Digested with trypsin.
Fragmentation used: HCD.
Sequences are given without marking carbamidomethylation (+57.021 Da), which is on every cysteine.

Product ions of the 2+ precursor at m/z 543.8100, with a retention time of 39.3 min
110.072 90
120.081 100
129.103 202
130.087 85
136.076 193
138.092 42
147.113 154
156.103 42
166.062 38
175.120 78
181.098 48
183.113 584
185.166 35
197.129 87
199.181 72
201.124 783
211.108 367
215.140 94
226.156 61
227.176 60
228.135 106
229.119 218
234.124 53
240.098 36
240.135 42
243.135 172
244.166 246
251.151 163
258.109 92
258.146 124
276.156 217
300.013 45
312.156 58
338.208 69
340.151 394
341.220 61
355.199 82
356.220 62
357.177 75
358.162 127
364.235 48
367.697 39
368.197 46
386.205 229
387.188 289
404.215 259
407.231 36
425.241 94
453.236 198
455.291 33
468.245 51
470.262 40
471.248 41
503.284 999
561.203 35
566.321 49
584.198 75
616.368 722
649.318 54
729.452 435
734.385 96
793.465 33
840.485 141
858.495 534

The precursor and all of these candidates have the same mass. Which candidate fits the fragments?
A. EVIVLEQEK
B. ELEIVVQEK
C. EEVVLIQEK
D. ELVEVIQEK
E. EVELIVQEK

E; EVELIVQEK. Match counts for b and y ions: 5 for A, 5 for B, 5 for C, 6 for D and 10 for E.

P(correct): 0.99
Peak labels:
mz,ion
503.284,y4+
201.124,a2+
616.368,y5+
858.495,y7+
729.452,y6+
340.151,b3-H2O+
211.108,b2-H2O+
387.188,y3-NH3+
404.215,y3+
386.205,y3-H2O+
229.119,b2+
276.156,y2+
129.103,y1-H2O+
453.236,b4-H2O+
243.135,internal EL
147.113,y1+
840.485,y7-H2O+
358.162,b3+
258.146,y2-H2O+
228.135,internal VQ
215.140,internal EL-CO
258.109,internal QE
130.087,y1-NH3+
357.177,internal VQE
199.181,internal LI-CO
338.208,internal ELI-H2O
356.220,internal ELI
341.220,internal IVQ
227.176,internal LI
566.321,b5-H2O+
471.248,b4+
470.262,internal IVQE
240.098,internal QE-H2O
455.291,internal VELI